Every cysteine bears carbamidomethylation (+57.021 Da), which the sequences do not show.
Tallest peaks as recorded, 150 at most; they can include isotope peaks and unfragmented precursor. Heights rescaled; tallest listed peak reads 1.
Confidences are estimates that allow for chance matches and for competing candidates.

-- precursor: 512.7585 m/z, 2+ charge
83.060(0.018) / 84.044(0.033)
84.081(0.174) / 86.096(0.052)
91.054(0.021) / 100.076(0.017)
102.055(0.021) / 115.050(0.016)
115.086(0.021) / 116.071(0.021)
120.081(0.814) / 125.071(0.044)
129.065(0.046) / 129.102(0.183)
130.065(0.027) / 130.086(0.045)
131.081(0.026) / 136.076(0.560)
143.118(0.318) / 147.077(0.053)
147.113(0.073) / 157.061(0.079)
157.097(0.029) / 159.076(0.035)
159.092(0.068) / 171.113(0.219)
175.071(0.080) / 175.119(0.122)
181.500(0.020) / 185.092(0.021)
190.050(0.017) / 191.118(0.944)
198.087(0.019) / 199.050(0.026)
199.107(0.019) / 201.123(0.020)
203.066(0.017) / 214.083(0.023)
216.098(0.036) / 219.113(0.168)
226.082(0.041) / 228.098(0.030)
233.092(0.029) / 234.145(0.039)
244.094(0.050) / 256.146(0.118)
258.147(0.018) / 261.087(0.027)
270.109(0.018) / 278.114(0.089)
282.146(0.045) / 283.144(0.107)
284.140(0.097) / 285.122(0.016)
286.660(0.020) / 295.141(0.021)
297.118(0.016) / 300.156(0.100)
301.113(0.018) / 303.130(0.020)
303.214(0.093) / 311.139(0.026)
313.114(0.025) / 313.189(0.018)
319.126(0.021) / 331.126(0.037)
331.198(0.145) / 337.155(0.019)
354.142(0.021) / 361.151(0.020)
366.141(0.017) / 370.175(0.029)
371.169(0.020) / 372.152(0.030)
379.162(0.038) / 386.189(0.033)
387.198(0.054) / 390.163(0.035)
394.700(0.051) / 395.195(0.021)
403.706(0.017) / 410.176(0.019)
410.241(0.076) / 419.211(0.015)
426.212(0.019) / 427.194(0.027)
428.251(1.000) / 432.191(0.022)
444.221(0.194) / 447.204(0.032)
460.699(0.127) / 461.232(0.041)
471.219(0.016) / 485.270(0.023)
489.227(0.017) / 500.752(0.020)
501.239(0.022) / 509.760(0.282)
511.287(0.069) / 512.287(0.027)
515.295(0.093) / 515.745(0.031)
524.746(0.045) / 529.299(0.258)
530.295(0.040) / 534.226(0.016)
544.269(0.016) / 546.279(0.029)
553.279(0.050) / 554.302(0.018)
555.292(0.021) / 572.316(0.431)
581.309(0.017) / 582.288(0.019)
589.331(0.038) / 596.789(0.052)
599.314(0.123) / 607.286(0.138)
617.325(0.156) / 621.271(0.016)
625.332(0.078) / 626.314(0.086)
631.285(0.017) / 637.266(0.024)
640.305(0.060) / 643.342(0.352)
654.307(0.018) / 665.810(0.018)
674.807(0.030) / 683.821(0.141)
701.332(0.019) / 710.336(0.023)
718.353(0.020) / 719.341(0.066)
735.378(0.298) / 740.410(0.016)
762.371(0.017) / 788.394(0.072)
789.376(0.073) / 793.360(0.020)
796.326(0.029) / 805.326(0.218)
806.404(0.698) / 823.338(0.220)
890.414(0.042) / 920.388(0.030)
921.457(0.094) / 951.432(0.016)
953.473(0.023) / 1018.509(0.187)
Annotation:
147.113 y1
234.145 y2
331.198 y3
428.251 y4
529.299 y5
643.342 y6
806.404 y7
403.706 y7++
953.473 y8
219.113 b2
129.102 y1-H2O
130.086 y1-NH3
313.189 y3-H2O
410.241 y4-H2O
256.146 y5-H2O++
625.332 y6-H2O
626.314 y6-NH3
788.394 y7-H2O
789.376 y7-NH3
394.700 y7-H2O++
395.195 y7-NH3++
191.118 a2
157.097 internal PS-CO
171.113 internal TP-CO
185.092 internal PS
198.087 internal NT-H2O
199.107 internal TP
216.098 internal NT
278.114 internal YN
282.146 internal PPS
283.144 internal FY-CO
311.139 internal FY
361.151 internal YNT-H2O
379.162 internal YNT
84.081 immonium K-NH3
120.081 immonium F
136.076 immonium Y
Proposed peptide: AFYNTPPSK, probability 0.99
Modified residues: none | Formula: C48H69N11O14 | Precursor error: -0.1 ppm | Intensity explained: 52% | Cleavages seen: 8 of 8 | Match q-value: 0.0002 | Species: Pisum sativum | Order taken from the database: none

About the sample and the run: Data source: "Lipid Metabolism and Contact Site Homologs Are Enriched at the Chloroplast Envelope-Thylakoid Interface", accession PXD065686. Sample from Lathyrus oleraceus. Sample conditions: material: chloroplast membrane fraction; extract: sucrose gradient membrane fraction, in-gel tryptic digest. The peptides come from proteins digested with trypsin. Instrument used: Orbitrap Eclipse.